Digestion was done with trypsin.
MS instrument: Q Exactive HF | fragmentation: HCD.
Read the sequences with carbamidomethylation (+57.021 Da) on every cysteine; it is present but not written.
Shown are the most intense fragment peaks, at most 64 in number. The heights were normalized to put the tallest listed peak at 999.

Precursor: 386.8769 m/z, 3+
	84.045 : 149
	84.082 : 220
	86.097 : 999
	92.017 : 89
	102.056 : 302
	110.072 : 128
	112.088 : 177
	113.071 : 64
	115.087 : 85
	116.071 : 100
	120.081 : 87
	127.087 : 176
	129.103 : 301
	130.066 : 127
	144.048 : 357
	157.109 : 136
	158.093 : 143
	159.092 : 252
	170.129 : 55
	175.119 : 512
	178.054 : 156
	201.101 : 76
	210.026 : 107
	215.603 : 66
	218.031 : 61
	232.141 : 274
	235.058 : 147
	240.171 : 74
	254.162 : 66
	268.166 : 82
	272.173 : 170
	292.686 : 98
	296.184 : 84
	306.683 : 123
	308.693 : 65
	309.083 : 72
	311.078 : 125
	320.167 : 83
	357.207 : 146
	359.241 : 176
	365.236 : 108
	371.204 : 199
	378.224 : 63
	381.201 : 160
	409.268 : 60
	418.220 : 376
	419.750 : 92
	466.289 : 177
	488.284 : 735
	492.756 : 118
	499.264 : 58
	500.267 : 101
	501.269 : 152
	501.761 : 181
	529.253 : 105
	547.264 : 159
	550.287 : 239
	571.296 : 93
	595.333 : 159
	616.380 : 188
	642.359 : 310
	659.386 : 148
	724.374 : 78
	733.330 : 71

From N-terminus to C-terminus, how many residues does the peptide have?
Residue count: 9.

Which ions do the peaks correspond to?
175.119: y1 +R
232.141: y2 +G
418.220: y3 +W
547.264: y4 +E
733.330: y6 +GE
501.761: y8++ +RL
157.109: b2++ +RR
306.683: b5++ +LGE
371.204: b6++ +E
492.756: b8++ +WG
158.093: y1-NH3
201.101: y3-NH3++
529.253: y4-H2O
296.184: b2-NH3
409.268: b3-NH3
466.289: b4-NH3
595.333: b5-NH3
724.374: b6-NH3
381.201: parent-NH3+++
84.045: E-H2O immonium
86.097: L/I immonium
102.056: E immonium
112.088: R-NH3 immonium
159.092: W immonium

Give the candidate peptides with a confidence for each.
#1 RRLGEEWGR	0.99

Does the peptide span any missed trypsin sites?
2 left uncut: after R1 and R2.

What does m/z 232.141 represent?
That peak, m/z 232.141, is y2: the last 2 residues (GR), charge 1+.